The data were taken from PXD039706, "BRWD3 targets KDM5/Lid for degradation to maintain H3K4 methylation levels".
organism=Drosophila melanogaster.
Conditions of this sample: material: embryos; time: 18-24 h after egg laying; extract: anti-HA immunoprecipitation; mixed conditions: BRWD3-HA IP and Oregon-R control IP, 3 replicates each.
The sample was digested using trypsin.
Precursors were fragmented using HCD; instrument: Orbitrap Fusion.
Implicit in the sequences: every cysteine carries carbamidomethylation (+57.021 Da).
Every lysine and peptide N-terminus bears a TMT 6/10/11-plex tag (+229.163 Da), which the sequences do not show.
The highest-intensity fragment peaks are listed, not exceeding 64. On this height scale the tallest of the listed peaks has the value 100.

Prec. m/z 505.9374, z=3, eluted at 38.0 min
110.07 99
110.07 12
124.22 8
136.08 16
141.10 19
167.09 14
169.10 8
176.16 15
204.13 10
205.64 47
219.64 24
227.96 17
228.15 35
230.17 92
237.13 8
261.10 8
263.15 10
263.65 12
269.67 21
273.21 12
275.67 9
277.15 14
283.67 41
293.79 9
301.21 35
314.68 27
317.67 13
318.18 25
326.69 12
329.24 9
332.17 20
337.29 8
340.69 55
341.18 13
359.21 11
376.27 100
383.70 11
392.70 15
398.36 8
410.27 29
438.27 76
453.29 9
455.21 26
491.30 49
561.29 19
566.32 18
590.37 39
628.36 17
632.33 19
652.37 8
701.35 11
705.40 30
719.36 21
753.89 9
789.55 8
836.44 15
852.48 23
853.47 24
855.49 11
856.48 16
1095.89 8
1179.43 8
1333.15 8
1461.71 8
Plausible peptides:
  AHQNMDVDK - 0.99
Modifications: only the fixed ones
Theoretical neutral mass: 1514.7917 Da
Bond coverage: 8 of 8
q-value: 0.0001
Source protein: Charged multivesicular body protein 4 (shrb, Q8T0Q4)
Protein positions: 115-123
Protein's organism: Drosophila melanogaster
Observed mass: 1514.790 Da
Residues whose order the peaks leave open: none
Ion assignments:
m/z 110.07: imm(H)
m/z 219.64: b2++
m/z 230.17: cleaved tag
m/z 273.21: a1+
m/z 283.67: b3++
m/z 301.21: b1+
m/z 332.17: b4-NH3++
m/z 340.69: b4++
m/z 376.27: y1+
m/z 410.27: a2+
m/z 438.27: b2+
m/z 455.21: b6-NH3++
m/z 491.30: y2+
m/z 566.32: b3+
m/z 590.37: y3+
m/z 705.40: y4+
m/z 836.44: y5+